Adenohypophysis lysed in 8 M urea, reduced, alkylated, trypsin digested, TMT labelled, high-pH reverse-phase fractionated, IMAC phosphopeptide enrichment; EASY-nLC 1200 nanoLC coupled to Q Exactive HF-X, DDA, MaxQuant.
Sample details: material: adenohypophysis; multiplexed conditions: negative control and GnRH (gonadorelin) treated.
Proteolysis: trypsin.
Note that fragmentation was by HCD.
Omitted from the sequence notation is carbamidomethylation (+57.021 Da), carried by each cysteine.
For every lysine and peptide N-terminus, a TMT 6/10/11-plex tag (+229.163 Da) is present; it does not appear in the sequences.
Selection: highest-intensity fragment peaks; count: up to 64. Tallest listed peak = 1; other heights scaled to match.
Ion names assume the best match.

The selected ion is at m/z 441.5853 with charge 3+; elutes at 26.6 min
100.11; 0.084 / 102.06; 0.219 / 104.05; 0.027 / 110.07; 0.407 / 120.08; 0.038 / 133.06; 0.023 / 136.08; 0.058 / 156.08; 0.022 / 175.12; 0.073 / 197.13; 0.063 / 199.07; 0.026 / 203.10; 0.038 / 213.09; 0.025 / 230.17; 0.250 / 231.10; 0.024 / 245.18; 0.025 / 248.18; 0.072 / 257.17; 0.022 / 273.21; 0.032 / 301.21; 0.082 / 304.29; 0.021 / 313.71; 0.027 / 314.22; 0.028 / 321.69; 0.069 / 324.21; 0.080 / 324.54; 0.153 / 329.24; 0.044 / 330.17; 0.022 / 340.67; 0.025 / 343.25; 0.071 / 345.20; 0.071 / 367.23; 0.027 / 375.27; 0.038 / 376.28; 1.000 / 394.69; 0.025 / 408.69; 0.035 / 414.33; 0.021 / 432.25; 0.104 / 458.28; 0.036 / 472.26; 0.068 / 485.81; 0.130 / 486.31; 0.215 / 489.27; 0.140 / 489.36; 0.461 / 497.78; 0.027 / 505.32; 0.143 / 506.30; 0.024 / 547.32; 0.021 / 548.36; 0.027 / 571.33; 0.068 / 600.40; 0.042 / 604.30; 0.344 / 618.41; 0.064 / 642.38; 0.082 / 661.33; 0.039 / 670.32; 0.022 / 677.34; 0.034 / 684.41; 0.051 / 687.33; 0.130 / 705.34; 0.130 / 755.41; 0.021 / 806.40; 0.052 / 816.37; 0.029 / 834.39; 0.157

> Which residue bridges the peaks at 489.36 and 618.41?
Subtraction gives 129.05, which matches the residue mass of glutamate (E) (129.04).

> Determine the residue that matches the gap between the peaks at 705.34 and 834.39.
A difference of 129.05 is observed; it matches glutamate (E), residue mass 129.04.

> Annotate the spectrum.
376.28: y1 +K, 489.36: y2 +I, 245.18: y2²⁺, 618.41: y3 +E, 301.21: b1 +A, 432.25: b2 +M, 489.27: b3 +G, 604.30: b4 +D, 705.34: b5 +T, 834.39: b6 +E, 687.33: b5-H2O, 816.37: b6-H2O, 273.21: a1, 806.40: a6, 203.10: TE-CO internal, 213.09: TE-H2O internal, 231.10: TE internal, 102.06: imm. E, 104.05: imm. M, 230.17: intact tag

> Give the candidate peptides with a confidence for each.
AMGDTEIK (high, 99%)

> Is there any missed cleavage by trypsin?
Missed cleavages: none.

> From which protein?
Coatomer subunit beta' (Copb2, O35142), residues 329 to 336.